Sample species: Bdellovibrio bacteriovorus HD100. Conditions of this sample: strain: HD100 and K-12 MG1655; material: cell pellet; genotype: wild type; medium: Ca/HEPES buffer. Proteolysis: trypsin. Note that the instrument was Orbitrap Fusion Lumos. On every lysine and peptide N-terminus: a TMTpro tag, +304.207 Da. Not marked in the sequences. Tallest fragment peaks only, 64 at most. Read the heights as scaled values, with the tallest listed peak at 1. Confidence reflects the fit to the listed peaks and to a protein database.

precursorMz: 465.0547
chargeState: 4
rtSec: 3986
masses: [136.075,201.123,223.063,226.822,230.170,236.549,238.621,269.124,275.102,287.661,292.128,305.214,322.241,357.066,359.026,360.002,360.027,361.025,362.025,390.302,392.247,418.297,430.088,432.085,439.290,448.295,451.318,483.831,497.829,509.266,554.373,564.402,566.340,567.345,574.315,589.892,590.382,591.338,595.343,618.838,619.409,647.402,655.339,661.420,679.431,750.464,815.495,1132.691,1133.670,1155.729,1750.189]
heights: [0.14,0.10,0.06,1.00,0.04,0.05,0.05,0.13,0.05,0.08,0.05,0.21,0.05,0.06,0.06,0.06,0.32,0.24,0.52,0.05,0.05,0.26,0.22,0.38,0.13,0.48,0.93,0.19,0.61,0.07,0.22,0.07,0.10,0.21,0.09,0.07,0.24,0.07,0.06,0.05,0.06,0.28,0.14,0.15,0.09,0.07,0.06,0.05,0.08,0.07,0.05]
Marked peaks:
ion	m/z
y1	451.32
y2	564.40
y3	679.43
y4	750.46
b3 2+	448.30
b4 2+	497.83
b5 2+	554.37
b6 2+	589.89
b7 2+	647.40
y3-H2O	661.42
b3-H2O 2+	439.29
whole tag	305.21
Top hit: KASVLADIK
How sure: almost certain, 99%
Mods: only the fixed ones
Calculated monoisotopic mass: 1856.1917 Da
Precursor error: -1.1 ppm
Matched intensity: 37%
Backbone bonds with an ion: 6 of 8
Organism: Bdellovibrio bacteriovorus
Precursor neutral mass: 1856.190 Da
Residues the ladder does not order: K1-S3